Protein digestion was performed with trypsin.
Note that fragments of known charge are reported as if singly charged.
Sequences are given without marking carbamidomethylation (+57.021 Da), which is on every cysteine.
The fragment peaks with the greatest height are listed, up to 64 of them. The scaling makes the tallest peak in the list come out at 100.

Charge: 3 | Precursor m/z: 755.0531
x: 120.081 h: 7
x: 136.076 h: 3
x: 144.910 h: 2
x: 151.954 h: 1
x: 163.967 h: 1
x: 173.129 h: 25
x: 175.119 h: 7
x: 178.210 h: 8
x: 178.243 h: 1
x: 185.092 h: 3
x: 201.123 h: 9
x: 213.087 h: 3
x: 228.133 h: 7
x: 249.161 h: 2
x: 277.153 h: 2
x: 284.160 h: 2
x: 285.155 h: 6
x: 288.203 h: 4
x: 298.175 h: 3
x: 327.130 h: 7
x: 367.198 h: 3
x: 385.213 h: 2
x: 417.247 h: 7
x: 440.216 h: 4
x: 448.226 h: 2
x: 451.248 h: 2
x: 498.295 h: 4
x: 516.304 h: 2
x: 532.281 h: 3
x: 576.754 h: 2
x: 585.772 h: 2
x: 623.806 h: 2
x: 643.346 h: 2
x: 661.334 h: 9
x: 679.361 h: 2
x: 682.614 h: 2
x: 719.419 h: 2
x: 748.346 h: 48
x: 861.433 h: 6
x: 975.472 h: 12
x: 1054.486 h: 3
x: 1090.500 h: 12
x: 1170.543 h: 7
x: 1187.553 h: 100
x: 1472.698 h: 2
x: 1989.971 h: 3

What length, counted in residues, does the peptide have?
The peptide has 20 residues.

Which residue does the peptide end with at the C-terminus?
Arginine [R].

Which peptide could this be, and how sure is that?
TVTTLYIGNLPDNISEDELR
How sure: 99%
Other candidates: n/a

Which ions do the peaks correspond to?
1187.553 → y10
748.346 → y6
173.129 → a2
975.472 → y8
1090.500 → y9
201.123 → b2
327.130 → PDN internal
417.247 → y3
175.119 → y1
228.133 → NL internal
861.433 → y7
285.155 → IGN internal
498.295 → b5-H2O
288.203 → y2
440.216 → NLPD internal
185.092 → PD-CO internal
213.087 → PD internal
136.076 → imm. Y
585.772 → y10-NH3++
516.304 → b5
277.153 → LY internal
249.161 → LY-CO internal
679.361 → b6
284.160 → b3-H2O